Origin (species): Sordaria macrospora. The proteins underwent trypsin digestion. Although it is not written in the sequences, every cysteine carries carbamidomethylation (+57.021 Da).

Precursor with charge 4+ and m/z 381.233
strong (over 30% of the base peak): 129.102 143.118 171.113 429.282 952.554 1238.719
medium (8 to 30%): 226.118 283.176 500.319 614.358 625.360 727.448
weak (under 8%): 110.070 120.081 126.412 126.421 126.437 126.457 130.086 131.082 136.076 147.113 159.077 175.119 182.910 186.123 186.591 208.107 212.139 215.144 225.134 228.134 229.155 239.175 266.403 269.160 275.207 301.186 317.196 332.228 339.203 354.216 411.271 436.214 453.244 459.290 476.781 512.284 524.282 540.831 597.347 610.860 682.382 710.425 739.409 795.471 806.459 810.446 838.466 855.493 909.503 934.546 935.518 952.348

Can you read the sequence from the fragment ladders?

The precursor, m/z 381.233 with charge state 4+, has neutral mass 1520.903 Da.

y ladder (C-terminus first), start = water + proton (19.018):
y1 147.113: +128.095 = K
y2 275.207: +128.094 = K
y3 332.228: +57.021 = G
y4 429.282: +97.054 = P
y5 500.319: +71.037 = A
y6 614.358: +114.039 = N
y7 727.448: +113.090 = L/I
y8 855.493: +128.045 = Q
y9 952.554: +97.061 = P
y? 1238.719: +286.165 = a stretch of undetermined residues
Step from the final y ion to the whole peptide (MH+): 283.19 = a stretch of undetermined residues

b ions in order from the N-terminus, measured from a proton (1.007):
b2 171.113: +170.106 = a mass that would fit A + V, or G + L/I
b? 795.471: +624.358 = a stretch of undetermined residues

Given the precursor mass, the b ion at 171.113 and the y ion at 1238.719 break bonds that are 113.09 apart: L/I

These steps get as far as [170.106]L[286.165]PQLNAPGKK, leaving the gaps open. Mass does not tell L from I, so L stands for either.

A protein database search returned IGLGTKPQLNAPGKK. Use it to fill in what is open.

The gap of 170.106 is IG, calculated 170.106.
The gap of 286.165 is GTK, calculated 286.164.
Total: 1520.904 Da calculated, 1520.903 Da from the precursor.

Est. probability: 0.99
Matched peaks: 143.118 [a2], 129.102 [y1-H2O], 952.554 [y9], 1238.719 [y12], 429.282 [y4], 171.113 [b2], 283.176 [int PGK], 614.358 [y6], 500.319 [y5], 727.448 [y7], 226.118 [int PQ], 476.781 [y9++], 147.113 [y1], 186.123 [int GK], 524.282 [int PQLNA], 339.203 [int PQL], 130.086 [y1-NH3], 935.518 [y9-NH3], 332.228 [y3], 795.471 [b8], 215.144 [y4++], 838.466 [y8-NH3], 228.134 [int LN], 540.831 [y10++], 855.493 [y8], 453.244 [int PQLN], 610.860 [y12-H2O++], 354.216 [int KPQ], 710.425 [y7-NH3], 131.082 [int GT-CO], 411.271 [y4-H2O], 275.207 [y2], 159.077 [int GT]